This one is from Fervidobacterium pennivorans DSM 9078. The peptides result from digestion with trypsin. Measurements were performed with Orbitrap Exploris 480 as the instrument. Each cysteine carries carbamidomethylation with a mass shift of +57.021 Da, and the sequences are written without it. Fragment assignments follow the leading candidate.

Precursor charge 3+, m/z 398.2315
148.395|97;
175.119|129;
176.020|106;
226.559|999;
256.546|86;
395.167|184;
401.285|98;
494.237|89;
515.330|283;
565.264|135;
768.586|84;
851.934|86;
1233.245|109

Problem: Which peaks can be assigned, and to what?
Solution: y4+ (515.330), b4+ (395.167), b6+ (565.264), y1+ (175.119), y3+ (401.285), b5+ (494.237)

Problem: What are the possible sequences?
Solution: GHAEVALNILR
Confidence: 99%

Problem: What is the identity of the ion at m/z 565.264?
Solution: m/z 565.264 is b6+: the first 6 residues (GHAEVA), charge 1+.

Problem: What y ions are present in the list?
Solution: y1, y3 and y4.

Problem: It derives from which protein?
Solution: Theronine dehydrogenase-like Zn-dependent dehydrogenase (Ferpe_0540, H9UAY5), residues 321 to 331.

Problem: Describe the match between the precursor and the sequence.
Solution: Against the calculated m/z of 398.2314, the error is +0.2 ppm.